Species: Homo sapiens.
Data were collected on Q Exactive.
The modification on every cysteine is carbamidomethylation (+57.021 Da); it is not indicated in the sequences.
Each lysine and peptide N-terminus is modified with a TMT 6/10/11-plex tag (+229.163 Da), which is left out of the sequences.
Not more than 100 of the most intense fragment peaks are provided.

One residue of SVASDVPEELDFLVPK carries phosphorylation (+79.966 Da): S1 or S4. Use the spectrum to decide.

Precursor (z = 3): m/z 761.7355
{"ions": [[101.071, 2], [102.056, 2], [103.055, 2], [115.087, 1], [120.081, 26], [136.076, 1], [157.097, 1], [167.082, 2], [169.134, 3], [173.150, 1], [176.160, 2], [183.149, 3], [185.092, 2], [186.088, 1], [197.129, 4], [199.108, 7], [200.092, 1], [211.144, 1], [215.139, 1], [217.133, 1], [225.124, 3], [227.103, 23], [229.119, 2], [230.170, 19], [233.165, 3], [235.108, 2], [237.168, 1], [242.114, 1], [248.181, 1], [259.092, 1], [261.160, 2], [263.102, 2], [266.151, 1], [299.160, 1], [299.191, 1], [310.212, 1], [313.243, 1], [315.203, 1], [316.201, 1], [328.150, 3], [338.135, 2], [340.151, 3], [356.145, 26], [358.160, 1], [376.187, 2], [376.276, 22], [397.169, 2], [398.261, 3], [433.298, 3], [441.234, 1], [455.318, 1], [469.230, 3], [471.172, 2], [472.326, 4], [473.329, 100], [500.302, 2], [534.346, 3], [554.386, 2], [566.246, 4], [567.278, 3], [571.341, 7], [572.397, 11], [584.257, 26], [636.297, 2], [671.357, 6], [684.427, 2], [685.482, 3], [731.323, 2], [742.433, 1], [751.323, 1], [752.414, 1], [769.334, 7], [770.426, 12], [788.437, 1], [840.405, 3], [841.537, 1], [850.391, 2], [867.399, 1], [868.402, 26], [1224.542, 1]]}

b1 at 397.169 and b3 at 567.278 can be explained by S1 but not by S4. Modified at S1: S(ph)VASDVPEELDFLVPK.

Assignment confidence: 0.95
Peak labels:
Imm-E	102.056
Imm-F	120.081
internal-VP-CO	169.134
internal-VP	197.129
internal-PE-CO	199.108
internal-PE	227.103
internal-LD	229.119
tag ion	230.170
internal-FL-CO	233.165
internal-DF-CO	235.108
y2^2	237.168
internal-EE	259.092
internal-FL	261.160
internal-DF	263.102
internal-LVP	310.212
internal-PEE-H2O	338.135
internal-ELD-H2O	340.151
internal-PEE	356.145
internal-ELD	358.160
internal-LDF	376.187
y1	376.276
b1	397.169
b2-H3PO4	398.261
y2-H2O	455.318
internal-PEEL	469.230
y2	473.329
y3-H2O	554.386
b3	567.278
y3	572.397
internal-PEELD	584.257
b4-H2O	636.297
b5-H3PO4	671.357
y4	685.482
internal-PEELDF	731.323
b5-H2O	751.323
b5	769.334
b6-H3PO4	770.426
a6	840.405
b6-H2O	850.391
b6	868.402